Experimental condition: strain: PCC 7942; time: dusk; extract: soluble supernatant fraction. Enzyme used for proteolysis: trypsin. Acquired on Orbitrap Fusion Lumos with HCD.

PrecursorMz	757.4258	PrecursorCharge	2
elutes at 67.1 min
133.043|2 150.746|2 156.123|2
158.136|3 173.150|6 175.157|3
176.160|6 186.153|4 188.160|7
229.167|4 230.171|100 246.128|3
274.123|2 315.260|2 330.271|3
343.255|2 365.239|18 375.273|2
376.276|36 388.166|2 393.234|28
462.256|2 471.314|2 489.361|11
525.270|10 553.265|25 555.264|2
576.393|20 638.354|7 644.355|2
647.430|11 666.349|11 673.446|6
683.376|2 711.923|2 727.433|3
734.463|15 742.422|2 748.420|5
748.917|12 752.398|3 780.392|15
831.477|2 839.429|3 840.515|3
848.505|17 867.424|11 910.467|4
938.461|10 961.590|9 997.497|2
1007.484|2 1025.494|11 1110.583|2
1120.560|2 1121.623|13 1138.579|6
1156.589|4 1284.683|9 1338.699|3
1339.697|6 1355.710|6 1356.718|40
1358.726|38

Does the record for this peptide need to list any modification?
Yes, it carries a TMT 6/10/11-plex tag on the N-terminus, carbamidomethylation on C2 and a TMT 6/10/11-plex tag on K9.

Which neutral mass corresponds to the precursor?
First m/z − 1.00728, then × 2: 1512.837 Da.

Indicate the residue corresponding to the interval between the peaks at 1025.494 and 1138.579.
The gap comes to 113.085. The residue that fits is leucine or isoleucine (L/I), residue mass 113.084.

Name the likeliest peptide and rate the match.
(tmt)-YC(cam)LNSASLK(tmt) 0.99

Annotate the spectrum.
{"133.043": "Imm-C(cam)", "230.171": "cleaved tag", "246.128": "C(cam)L-CO internal", "274.123": "C(cam)L internal", "365.239": "a1", "376.276": "y1", "388.166": "C(cam)LN internal", "393.234": "b1", "489.361": "y2", "525.270": "a2", "553.265": "b2", "576.393": "y3", "638.354": "a3", "647.430": "y4", "666.349": "b3", "734.463": "y5", "748.420": "precursor-H2O++", "748.917": "precursor-NH3++", "752.398": "a4", "780.392": "b4", "831.477": "y6-NH3", "839.429": "a5", "848.505": "y6", "867.424": "b5", "910.467": "a6", "938.461": "b6", "961.590": "y7", "997.497": "a7", "1007.484": "b7-H2O", "1025.494": "b7", "1110.583": "a8", "1120.560": "b8-H2O", "1121.623": "y8", "1138.579": "b8"}

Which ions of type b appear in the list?
b1, b2, b3, b4, b5, b6, b7 and b8.

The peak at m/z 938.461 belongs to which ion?
The peak at m/z 938.461 is the ion b6, which here means the first 6 residues (YCLNSA), charge 1+.

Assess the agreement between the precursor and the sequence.
Compared with the calculated m/z (757.4261), the error amounts to -0.4 ppm.

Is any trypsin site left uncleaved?
Missed sites: 0.